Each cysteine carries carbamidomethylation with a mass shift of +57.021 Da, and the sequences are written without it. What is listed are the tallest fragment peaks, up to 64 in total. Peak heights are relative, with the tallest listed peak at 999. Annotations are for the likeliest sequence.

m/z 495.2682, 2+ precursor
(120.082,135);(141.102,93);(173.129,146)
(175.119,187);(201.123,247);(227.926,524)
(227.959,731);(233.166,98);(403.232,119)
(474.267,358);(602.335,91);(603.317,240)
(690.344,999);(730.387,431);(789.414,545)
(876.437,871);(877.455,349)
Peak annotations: 175.12 (y1 +R), 403.23 (y3 +ID), 474.27 (y4 +A), 603.32 (y5 +E), 690.34 (y6 +S), 789.41 (y7 +V), 876.44 (y8 +S), 201.12 (b2 +IS), 173.13 (a2)
Top hit: ISVSEAIDR - 0.99
Mods: none
Mass error: +3.0 ppm
Bonds covered: 7 of 8
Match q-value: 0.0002
Neutral mass: 988.522 Da
Residues whose order the peaks leave open: I7-D8

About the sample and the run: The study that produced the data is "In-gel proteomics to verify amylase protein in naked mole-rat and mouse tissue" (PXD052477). The study's record names Mus musculus and Heterocephalus glaber. The study asks how naked mole-rat hearts handle glycogen under anoxia and whether amylase protein is present in naked mole-rat and mouse organs. Heart, liver and brain homogenates from both species were separated by SDS-PAGE, and bands in the expected amylase size ranges were excised and analysed by proteomics to verify amylase. Sample conditions: extract: in-gel tryptic digest. The protease used was trypsin. For these measurements the instrument was Orbitrap Exploris 480 and fragmentation was done by HCD.